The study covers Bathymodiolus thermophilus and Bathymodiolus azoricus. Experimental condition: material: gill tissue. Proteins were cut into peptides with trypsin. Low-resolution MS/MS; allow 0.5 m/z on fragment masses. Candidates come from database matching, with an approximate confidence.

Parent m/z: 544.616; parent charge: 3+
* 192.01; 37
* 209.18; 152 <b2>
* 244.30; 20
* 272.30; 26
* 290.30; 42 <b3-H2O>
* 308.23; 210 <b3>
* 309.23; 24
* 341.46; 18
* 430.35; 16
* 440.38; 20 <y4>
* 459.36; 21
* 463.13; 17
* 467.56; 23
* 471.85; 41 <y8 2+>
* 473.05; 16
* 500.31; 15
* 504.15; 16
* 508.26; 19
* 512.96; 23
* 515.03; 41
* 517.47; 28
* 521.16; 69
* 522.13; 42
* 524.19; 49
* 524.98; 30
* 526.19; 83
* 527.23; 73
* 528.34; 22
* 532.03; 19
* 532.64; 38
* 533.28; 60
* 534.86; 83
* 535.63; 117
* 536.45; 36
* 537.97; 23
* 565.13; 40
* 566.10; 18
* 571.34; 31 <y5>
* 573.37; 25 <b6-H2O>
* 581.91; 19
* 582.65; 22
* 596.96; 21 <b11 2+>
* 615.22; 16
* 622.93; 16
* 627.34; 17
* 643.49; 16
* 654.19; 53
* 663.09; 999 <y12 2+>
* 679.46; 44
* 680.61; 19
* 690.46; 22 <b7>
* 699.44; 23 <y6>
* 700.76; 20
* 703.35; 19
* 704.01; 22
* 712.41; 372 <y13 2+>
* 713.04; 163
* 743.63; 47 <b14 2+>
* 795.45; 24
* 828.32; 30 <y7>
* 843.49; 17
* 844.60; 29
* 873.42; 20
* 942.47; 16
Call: AHVPVSVNEQMVGHK
ID confidence: 99%
Mods: none
Calculated mass: 1630.8250 Da
Matched intensity: 54%
Bonds covered: 8 of 14